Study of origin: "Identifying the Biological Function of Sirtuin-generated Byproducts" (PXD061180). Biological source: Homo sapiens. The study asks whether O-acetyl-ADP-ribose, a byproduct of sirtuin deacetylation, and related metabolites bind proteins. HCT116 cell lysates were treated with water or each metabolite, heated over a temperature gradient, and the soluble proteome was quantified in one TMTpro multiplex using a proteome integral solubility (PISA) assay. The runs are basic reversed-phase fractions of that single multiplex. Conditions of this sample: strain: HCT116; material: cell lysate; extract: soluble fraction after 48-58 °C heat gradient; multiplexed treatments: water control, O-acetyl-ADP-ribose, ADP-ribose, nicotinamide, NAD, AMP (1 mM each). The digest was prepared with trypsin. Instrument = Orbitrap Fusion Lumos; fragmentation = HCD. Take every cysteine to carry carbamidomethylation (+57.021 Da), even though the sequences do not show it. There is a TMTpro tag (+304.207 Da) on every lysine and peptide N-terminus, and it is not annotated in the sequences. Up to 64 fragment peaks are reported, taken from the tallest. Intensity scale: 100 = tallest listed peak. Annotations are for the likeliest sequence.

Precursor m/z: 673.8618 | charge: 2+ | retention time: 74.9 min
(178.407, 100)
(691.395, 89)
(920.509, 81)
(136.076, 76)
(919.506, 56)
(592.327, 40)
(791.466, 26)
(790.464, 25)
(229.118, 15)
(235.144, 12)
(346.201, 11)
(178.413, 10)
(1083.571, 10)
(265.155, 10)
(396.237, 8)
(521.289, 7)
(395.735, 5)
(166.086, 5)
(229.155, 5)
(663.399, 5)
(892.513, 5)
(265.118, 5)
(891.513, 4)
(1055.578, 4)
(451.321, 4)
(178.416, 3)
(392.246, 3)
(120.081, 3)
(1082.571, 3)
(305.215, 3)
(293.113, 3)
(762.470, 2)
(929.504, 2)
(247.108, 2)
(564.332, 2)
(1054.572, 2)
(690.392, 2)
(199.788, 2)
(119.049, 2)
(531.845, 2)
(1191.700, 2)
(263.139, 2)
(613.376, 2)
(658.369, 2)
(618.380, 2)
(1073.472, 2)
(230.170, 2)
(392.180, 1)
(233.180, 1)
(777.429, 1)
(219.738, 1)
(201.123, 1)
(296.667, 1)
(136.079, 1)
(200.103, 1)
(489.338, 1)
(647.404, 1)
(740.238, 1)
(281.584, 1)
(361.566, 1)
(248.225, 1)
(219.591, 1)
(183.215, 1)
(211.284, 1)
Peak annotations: 166.086 [y1+ +F]; 265.155 [y2+ +V]; 392.246 [b1+ +S]; 521.289 [b2+ +E]; 592.327 [b3+ +A]; 691.395 [b4+ +V]; 790.464 [b5+ +V]; 919.506 [b6+ +E]; 1082.571 [b7+ +Y]; 564.332 [a3+]; 663.399 [a4+]; 762.470 [a5+]; 891.513 [a6+]; 1054.572 [a7+]; 201.123 [VE-CO internal]; 229.118 [VE internal]; 235.144 [YV-CO internal]; 263.139 [YV internal]; 265.118 [EY-CO internal]; 293.113 [EY internal]; 392.180 [VEY internal]; 120.081 [F immonium]; 136.076 [Y immonium]; 305.215 [cleaved tag]
Assignment: SEAVVEYVF
ID confidence: 0.99
Other contenders: none close
Mods: only the fixed ones
Elemental formula: C57[13C]7H96N10[15N]2O19
Error: +0.0 ppm
Explained intensity: 55%
Cleavages seen: 8 of 8
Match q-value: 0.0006
Order taken from the database: none